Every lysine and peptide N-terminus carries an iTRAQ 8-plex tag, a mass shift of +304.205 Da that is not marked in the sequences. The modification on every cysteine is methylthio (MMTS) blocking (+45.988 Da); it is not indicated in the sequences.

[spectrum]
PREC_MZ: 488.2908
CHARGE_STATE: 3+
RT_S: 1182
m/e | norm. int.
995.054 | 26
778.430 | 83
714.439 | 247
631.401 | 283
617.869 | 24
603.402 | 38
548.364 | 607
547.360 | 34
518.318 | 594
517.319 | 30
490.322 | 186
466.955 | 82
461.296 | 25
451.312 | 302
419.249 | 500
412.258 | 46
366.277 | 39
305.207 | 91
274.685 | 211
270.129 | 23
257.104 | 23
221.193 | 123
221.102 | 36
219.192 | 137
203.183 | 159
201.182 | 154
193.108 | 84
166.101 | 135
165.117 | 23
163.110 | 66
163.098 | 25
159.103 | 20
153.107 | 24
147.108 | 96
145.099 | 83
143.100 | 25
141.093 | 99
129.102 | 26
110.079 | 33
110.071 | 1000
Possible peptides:
1. NVIM[Oxidation]HPK (prob. 99%)
Calculated mass: 1461.8587 Da
Precursor error: -5.6 ppm
Share of listed intensity explained: 72%
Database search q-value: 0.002
Ion assignments:
imm. H	110.07
y2++	274.69
intact tag	305.21
b1	419.25
y1	451.31
prec-CH4SO+++	466.96
a2	490.32
b2	518.32
y2	548.36
a3	603.40
b3	631.40
b4-CH4SO	714.44
b4	778.43

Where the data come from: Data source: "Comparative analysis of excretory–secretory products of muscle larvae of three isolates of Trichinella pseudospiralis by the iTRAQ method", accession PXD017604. The sample is from Trichinella pseudospiralis. Experimental condition: material: excretory-secretory products of muscle larvae; time: muscle larva stage; isolates mixed: USA, Australia, Russia (2 channels each). Enzyme used for proteolysis: trypsin. Acquisition instrument: Q Exactive.